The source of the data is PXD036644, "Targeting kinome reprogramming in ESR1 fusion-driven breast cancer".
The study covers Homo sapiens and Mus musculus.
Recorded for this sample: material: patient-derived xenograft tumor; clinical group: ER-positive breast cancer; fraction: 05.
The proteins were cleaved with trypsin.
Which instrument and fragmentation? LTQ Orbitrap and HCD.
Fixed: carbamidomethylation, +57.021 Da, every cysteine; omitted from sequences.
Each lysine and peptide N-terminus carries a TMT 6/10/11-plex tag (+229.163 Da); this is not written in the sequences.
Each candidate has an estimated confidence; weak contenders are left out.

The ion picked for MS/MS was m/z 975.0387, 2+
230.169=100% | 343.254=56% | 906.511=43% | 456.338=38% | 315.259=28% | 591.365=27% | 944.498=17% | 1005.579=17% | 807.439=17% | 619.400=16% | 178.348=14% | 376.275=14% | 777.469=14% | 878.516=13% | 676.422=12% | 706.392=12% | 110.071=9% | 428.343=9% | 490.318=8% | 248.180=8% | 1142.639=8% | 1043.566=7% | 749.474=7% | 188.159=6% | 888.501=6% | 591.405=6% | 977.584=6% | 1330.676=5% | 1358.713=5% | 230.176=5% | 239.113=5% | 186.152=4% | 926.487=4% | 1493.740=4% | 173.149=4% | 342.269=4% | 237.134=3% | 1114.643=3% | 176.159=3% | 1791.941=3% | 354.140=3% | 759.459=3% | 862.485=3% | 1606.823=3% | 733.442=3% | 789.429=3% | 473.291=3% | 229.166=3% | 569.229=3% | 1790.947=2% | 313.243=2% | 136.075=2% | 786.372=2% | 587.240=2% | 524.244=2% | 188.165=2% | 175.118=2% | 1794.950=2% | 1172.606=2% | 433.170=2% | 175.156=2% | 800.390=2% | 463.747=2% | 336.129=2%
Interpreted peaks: 376.28 is y1 | 490.32 is y2 | 591.37 is y3 | 706.39 is y4 | 807.44 is y5 | 944.50 is y6 | 1043.57 is y7 | 1172.61 is y8 | 1330.68 is y10 | 1493.74 is y11 | 1606.82 is y12 | 343.25 is b1 | 456.34 is b2 | 619.40 is b3 | 676.42 is b4 | 777.47 is b5 | 906.51 is b6 | 1005.58 is b7 | 1142.64 is b8 | 1358.71 is b10 | 473.29 is y2-NH3 | 789.43 is y5-H2O | 926.49 is y6-H2O | 463.75 is y6-H2O++ | 759.46 is b5-H2O | 888.50 is b6-H2O | 315.26 is a1 | 428.34 is a2 | 591.41 is a3 | 749.47 is a5 | 878.52 is a6 | 977.58 is a7 | 1114.64 is a8 | 237.13 is int. VH | 239.11 is int. HT | 336.13 is int. HTD-H2O | 354.14 is int. HTD | 110.07 is H immonium | 136.08 is Y immonium | 230.17 is whole tag
Candidate: LLYGTEVHTDTNK
Confidence: 99%
Molecular formula: C81[13C]8H143N19[15N]2O27; Calculated mass: 1948.0671 Da; Error: -2.2 ppm; Cleavages seen: 12 of 12; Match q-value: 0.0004; Observed mass: 1948.063 Da; Cleavage: one end was not made by the enzyme; Residues whose order the peaks leave open: none